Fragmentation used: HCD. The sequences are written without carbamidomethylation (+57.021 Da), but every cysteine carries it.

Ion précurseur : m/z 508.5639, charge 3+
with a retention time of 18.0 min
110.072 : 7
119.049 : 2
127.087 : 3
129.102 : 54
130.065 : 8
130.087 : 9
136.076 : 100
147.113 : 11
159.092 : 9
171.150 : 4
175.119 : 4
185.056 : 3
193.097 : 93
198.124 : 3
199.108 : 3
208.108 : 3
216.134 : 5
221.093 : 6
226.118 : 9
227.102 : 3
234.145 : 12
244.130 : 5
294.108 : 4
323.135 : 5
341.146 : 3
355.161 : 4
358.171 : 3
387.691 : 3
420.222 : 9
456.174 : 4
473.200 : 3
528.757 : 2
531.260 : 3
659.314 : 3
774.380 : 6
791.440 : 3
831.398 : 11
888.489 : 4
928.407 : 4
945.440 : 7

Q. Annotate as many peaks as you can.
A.
129.10: y1-H2O
130.09: y1-NH3
136.08: immonium Y
147.11: y1
159.09: immonium W
193.10: a2
199.11: internal PE-CO
216.13: y2-H2O
221.09: b2
227.10: internal PE
234.15: y2
244.13: internal DK
355.16: internal PEQ
358.17: internal DKN
387.69: y6(2+)
420.22: y3
473.20: internal DDKN
528.76: y9-NH3(2+)
531.26: y4-NH3
659.31: y5-H2O
774.38: y6
831.40: y7
928.41: y8-NH3
945.44: y8

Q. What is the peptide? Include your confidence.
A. GYDDKNGPEQWSK 0.99